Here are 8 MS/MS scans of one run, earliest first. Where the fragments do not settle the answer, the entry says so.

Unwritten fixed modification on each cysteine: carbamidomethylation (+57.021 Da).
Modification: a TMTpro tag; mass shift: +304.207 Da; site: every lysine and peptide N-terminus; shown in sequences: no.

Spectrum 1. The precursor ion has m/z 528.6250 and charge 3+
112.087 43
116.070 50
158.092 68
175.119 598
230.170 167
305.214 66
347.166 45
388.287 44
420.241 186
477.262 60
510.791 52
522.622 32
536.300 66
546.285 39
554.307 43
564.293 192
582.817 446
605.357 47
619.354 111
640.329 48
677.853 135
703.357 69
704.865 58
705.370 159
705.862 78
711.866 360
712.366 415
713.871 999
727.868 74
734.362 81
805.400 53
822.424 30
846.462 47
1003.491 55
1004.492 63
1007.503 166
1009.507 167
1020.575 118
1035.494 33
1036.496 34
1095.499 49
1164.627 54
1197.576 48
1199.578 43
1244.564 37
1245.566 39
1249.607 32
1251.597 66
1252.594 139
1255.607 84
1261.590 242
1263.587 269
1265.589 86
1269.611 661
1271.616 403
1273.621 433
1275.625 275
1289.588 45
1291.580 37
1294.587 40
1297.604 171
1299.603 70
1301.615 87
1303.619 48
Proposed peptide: DGSP[+15.9949]GAKGDR (70%)
Identified fragments:
- imm R-17, 112.09
- y1-17, 158.09
- y1, 175.12
- cleaved tag, 305.21
- y3, 347.17
- b1, 420.24
- b2, 477.26
- y7^2, 510.79
- parent-18^3, 522.62
- a3, 536.30
- b3-18, 546.29
- y8^2, 554.31
- b3, 564.29
- y9^2, 582.82
- KGD internal, 605.36
- b7^2, 619.35
- b5, 734.36
- b6, 805.40
- P[+15.9949]GAKGD internal, 846.46
- y7, 1020.58
- y9, 1164.63

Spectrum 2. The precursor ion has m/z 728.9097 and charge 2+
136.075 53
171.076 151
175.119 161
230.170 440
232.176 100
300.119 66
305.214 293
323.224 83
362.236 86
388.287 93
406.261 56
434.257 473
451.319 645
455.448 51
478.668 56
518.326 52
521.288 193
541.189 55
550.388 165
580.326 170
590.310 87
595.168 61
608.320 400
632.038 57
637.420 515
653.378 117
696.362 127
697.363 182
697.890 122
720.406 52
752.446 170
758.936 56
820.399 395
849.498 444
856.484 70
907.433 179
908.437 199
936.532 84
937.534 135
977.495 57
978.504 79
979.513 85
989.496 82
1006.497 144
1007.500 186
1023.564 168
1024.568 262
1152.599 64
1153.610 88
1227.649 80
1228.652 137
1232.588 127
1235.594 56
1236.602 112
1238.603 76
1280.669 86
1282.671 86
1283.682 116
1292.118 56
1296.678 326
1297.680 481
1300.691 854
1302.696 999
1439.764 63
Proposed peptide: Q[+0.9840]SSPDSVK (99%)
PTMs: deamidation on Q1
Calculated mass: 1455.8066 Da
Explained intensity: 43%
Protein: Collagen alpha-3(VI) chain (COL6A3, P12111)
Order taken from the database: none
Identified fragments:
- SPD internal, 300.12
- cleaved tag, 305.21
- a1, 406.26
- b1, 434.26
- y1, 451.32
- b2, 521.29
- y2, 550.39
- a3, 580.33
- b3-18, 590.31
- b3, 608.32
- y3, 637.42
- y4, 752.45
- b5, 820.40
- y5, 849.50
- b6, 907.43
- b6 isotope, 908.44
- y6, 936.53
- a7, 978.50
- a7 isotope, 979.51
- b7, 1006.50
- y7, 1023.56

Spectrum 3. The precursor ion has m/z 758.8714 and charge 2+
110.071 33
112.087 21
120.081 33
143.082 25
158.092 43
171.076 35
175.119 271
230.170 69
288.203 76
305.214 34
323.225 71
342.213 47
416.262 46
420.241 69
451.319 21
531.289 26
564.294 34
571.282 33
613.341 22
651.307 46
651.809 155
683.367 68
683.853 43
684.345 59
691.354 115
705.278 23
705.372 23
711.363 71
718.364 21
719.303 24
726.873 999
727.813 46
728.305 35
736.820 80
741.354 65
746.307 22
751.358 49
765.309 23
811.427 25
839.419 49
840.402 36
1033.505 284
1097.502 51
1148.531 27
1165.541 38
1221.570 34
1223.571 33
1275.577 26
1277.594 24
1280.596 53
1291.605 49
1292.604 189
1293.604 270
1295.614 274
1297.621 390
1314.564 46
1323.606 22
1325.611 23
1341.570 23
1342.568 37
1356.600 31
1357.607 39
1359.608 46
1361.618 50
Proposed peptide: DSGFQM[+15.9949]N[+0.9840]QLR (85%)
PTMs: oxidation on M6 and deamidation on N7
Calculated mass: 1515.7312 Da
Explained intensity: 44%
Protein: Serotransferrin (TF, P02787)
Order taken from the database: S2-G3
Identified fragments:
- imm R-17, 112.09
- imm F, 120.08
- y1-17, 158.09
- y1, 175.12
- y2, 288.20
- cleaved tag, 305.21
- y3, 416.26
- b1, 420.24
- y4, 531.29
- b3, 564.29
- a4, 683.37
- b4, 711.36
- parent-64^2, 726.87
- a5, 811.43
- b5, 839.42
- y9-64, 1033.51
- y9, 1097.50
- b8-64, 1165.54
- b9-17, 1325.61

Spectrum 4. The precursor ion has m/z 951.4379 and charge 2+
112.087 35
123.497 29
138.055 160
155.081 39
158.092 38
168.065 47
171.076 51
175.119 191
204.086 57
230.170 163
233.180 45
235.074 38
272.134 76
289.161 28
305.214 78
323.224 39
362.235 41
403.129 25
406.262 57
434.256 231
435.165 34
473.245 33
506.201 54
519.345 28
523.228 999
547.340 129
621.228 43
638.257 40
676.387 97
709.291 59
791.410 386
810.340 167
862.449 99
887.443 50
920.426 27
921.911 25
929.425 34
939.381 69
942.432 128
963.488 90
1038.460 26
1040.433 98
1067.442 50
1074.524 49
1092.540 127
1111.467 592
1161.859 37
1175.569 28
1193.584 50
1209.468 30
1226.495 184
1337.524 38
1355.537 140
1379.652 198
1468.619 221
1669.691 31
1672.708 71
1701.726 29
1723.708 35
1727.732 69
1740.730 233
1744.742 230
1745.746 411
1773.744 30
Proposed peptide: ELEDATETADAM[+31.9898]NR (90%)
PTMs: dioxidation on M12
Calculated mass: 1900.8645 Da
Explained intensity: 70%
Protein: Myosin-9 (MYH9, P35579)
Order taken from the database: A11-M12
Identified fragments:
- imm R-17, 112.09
- y1-17, 158.09
- y1, 175.12
- AM[+31.9898] internal, 235.07
- y2-17, 272.13
- y2, 289.16
- cleaved tag, 305.21
- a1, 406.26
- b1, 434.26
- y3-17, 435.17
- y4-17, 506.20
- a2, 519.35
- y4, 523.23
- b2, 547.34
- y5-17, 621.23
- y5, 638.26
- b3, 676.39
- y6, 709.29
- b4, 791.41
- y7, 810.34
- b5, 862.45
- y8, 939.38
- parent-18^2, 942.43
- b6, 963.49
- y9, 1040.43
- b7-18, 1074.52
- b7, 1092.54
- y10, 1111.47
- b8-18, 1175.57
- b8, 1193.58
- y11-17, 1209.47
- y11, 1226.50
- y12-18, 1337.52
- y12, 1355.54
- b10, 1379.65
- y13, 1468.62

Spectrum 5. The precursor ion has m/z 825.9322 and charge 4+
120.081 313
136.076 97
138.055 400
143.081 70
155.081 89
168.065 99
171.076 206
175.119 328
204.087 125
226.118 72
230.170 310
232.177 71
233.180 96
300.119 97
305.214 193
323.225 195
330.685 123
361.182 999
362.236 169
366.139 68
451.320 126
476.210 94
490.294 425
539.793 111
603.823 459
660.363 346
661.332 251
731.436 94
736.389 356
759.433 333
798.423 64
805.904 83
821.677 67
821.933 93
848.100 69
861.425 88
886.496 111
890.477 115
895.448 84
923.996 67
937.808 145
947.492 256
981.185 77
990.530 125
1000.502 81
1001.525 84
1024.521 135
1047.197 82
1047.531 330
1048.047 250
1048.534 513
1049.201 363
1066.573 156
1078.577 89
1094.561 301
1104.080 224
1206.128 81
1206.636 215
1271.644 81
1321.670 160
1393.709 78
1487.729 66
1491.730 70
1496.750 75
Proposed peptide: GQP[+15.9949]GVMGFP[+15.9949]GP[+15.9949]KGNDGAP[+15.9949]GKNGER (40%)
Identified fragments:
- imm F, 120.08
- P[+15.9949]G-28 internal, 143.08
- P[+15.9949]G internal, 171.08
- y1, 175.12
- cleaved tag, 305.21
- y3, 361.18
- b1, 362.24
- b2, 490.29
- b4, 660.36
- a5, 731.44
- y16^3, 736.39
- b5, 759.43
- parent-17^4, 821.68
- parent-17^4 isotope, 821.93
- y19^3, 848.10
- b6, 890.48
- y22^3, 937.81
- b7, 947.49
- b15^2, 1048.53
- a8, 1066.57
- b8, 1094.56
- y16^2, 1104.08
- y18^2, 1206.13
- y18^2 isotope, 1206.64
- y19^2, 1271.64
- y12, 1491.73

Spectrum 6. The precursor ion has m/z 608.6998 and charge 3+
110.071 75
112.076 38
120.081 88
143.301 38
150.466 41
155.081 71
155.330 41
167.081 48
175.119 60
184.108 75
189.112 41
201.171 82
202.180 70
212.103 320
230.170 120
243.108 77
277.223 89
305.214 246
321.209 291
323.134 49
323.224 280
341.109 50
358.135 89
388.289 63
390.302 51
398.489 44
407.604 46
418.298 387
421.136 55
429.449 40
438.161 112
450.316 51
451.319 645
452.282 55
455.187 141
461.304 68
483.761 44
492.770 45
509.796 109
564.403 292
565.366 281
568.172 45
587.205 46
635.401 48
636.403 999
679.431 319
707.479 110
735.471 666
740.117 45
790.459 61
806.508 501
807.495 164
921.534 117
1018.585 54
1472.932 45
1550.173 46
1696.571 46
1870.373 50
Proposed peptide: LFAVAPNQN[+0.9840]LK (99%)
PTMs: deamidation on N9
Calculated mass: 1823.0802 Da
Explained intensity: 70%
Protein: Collagen alpha-2(VI) chain (COL6A2, P12110)
Order taken from the database: none
Identified fragments:
- imm F, 120.08
- PN-28 internal, 184.11
- PN internal, 212.10
- NQ internal, 243.11
- cleaved tag, 305.21
- NQN[+0.9840] internal, 358.14
- a1, 390.30
- b1, 418.30
- y1, 451.32
- PNQN[+0.9840] internal, 455.19
- y6^2, 509.80
- y2, 564.40
- b2, 565.37
- b3, 636.40
- y3, 679.43
- a4, 707.48
- b4, 735.47
- y4-17, 790.46
- b5, 806.51
- y4, 807.50
- y5, 921.53
- y6, 1018.59

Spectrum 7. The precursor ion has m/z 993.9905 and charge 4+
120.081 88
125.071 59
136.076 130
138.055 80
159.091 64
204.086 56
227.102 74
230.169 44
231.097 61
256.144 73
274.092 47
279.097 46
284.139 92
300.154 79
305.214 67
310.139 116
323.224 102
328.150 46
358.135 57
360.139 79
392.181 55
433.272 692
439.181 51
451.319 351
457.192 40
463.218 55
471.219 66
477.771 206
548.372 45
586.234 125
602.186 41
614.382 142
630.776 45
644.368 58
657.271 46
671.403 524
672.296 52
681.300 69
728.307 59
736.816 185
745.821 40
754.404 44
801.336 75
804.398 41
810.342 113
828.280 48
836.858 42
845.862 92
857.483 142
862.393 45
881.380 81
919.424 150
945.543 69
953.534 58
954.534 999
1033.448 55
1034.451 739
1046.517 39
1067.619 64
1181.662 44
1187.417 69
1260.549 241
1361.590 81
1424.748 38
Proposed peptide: QPNCDDPETEEAALVAIDYIN[+0.9840]QNLPWGYK (65%); QPNCDDPETEEAALVAIDYINQ[+0.9840]NLPWGYK (15%); QPNCDDPETEEAALVAIDYINQN[+0.9840]LPWGYK (5%)
Protein: Alpha-2-HS-glycoprotein (AHSG, P02765)
Identified fragments, taking the likeliest candidate:
- imm Y, 136.08
- imm W, 159.09
- PE internal, 227.10
- ET internal, 231.10
- PW-28 internal, 256.14
- DY internal, 279.10
- PW internal, 284.14
- AID internal, 300.15
- cleaved tag, 305.21
- PET-18 internal, 310.14
- PET internal, 328.15
- N[+0.9840]QN internal, 358.14
- ETE internal, 360.14
- IDY internal, 392.18
- b1, 433.27
- y1, 451.32
- PETE internal, 457.19
- AIDY internal, 463.22
- IN[+0.9840]QN internal, 471.22
- y5^2, 477.77
- PETEE internal, 586.23
- PNCDD internal, 602.19
- y2, 614.38
- b3, 644.37
- PETEEA internal, 657.27
- y3, 671.40
- b4, 804.40
- y4, 857.48
- b5, 919.42
- y5, 954.53
- b6, 1034.45
- y6, 1067.62
- y7, 1181.66
- b8, 1260.55
- b9, 1361.59
- y9, 1424.75

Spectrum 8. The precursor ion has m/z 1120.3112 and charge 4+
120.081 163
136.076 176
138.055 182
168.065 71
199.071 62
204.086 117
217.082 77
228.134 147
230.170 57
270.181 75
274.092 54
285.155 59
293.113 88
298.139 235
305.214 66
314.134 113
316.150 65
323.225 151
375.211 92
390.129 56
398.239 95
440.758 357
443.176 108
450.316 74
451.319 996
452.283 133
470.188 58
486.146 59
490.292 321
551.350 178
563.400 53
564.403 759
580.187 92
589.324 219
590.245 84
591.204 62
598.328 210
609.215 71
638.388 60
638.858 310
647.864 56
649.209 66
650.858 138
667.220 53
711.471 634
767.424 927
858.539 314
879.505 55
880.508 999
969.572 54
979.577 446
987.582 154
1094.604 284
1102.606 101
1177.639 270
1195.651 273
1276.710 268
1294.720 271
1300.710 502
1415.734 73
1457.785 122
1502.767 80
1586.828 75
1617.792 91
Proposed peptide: FVSEIVDTVYEDGDSIQVGLVQYN[+0.9840]SDPTDEFFLK (80%)
Identified fragments:
- imm F, 120.08
- imm Y, 136.08
- SE-18 internal, 199.07
- SE internal, 217.08
- QV internal, 228.13
- VGL internal, 270.18
- QVG internal, 285.16
- YE internal, 293.11
- VSE-18 internal, 298.14
- cleaved tag, 305.21
- DPT internal, 314.13
- VSE internal, 316.15
- IQVG internal, 398.24
- PTDE internal, 443.18
- y1, 451.32
- b1, 452.28
- b2, 551.35
- y2, 564.40
- PTDEF internal, 590.25
- b3, 638.39
- y8^2, 650.86
- y3, 711.47
- b4, 767.42
- y4, 858.54
- b5, 880.51
- y5-18, 969.57
- b6, 979.58
- y5, 987.58
- b7, 1094.60
- y6, 1102.61
- b8-18, 1177.64
- b8, 1195.65
- b9-18, 1276.71
- b9, 1294.72
- y8, 1300.71
- y9, 1415.73
- b10, 1457.79
- y10, 1502.77
- b11, 1586.83
- y11, 1617.79

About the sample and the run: The sample was sourced from Homo sapiens. Digested with trypsin. Run on Orbitrap Exploris 480, fragmented with HCD.